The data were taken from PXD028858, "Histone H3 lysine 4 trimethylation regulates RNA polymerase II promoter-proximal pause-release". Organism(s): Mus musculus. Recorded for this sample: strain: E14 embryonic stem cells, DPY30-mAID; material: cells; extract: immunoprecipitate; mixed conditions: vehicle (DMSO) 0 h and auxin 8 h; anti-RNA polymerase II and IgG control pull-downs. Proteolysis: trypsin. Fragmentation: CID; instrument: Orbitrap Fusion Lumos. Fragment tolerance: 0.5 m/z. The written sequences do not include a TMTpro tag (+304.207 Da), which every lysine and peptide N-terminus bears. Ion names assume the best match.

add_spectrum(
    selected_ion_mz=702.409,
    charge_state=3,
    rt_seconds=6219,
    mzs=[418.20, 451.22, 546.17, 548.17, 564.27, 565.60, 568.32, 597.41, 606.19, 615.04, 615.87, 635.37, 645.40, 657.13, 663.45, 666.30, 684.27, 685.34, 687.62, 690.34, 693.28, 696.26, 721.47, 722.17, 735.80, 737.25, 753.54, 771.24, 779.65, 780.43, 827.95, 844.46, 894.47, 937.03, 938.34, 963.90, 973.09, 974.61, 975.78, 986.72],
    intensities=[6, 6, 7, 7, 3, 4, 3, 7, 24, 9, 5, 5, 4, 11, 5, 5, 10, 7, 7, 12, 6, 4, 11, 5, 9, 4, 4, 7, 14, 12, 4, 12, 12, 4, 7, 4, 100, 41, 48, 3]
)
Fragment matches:
- y1, 451.22
- y3, 635.37
- y8++, 606.19
- y10++, 737.25
- y12++, 844.46
- b1, 418.20
- b5, 894.47
- b7++, 568.32
- b10++, 735.80
- b12++, 827.95
Possible identities:
1) ILTFDQLALESPK plus a sodium ion in place of a proton (+21.982 Da), site not determined (90%)
From protein: Large ribosomal subunit protein eL18 (Rpl18, P35980) | Protein's organism: Mus musculus | Neutral mass: 2104.205 Da